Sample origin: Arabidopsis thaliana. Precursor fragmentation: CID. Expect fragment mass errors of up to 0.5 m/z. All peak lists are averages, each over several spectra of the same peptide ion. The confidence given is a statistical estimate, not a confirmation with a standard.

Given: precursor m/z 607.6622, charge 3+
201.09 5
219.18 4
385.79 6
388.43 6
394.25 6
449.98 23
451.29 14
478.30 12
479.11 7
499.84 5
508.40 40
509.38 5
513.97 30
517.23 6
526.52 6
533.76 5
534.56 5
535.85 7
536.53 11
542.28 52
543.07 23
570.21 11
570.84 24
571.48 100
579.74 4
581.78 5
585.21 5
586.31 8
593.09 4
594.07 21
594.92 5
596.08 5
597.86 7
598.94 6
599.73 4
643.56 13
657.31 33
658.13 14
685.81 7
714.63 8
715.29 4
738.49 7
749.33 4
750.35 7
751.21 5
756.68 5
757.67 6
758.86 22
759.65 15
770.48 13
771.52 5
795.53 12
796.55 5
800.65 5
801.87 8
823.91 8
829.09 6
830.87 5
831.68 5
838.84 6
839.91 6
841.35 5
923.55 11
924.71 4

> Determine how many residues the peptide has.
Residue count: 12.

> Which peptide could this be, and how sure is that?
[+304.2054]-C[+57.0215]APHQGAGMVGK[+304.2054] - 99%

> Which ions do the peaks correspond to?
y1+ 451.29, y2+ 508.40, y4+ 738.49, y5+ 795.53, y7+ 923.55, y8++ 526.52, y10++ 643.56, b4+ 770.48, b4++ 385.79, b5++ 449.98, b6++ 478.30, b7++ 513.97, b8++ 542.28, b10++ 657.31, y2+ 13C 509.38, b4+ 13C 771.52, y5+ 13C 796.55, y7+ 13C 924.71

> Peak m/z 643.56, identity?
It is y10++ at m/z 643.56: the last 10 residues (PHQGAGMVGK), charge 2+.

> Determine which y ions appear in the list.
y1, y2, y4, y5, y7, y8 and y10.

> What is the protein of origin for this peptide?
Plastocyanin minor isoform, chloroplastic (PETE, P11490), residues 156 to 167 (other genes whose proteins hold it: 1).

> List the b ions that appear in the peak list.
b4, b5, b6, b7, b8 and b10.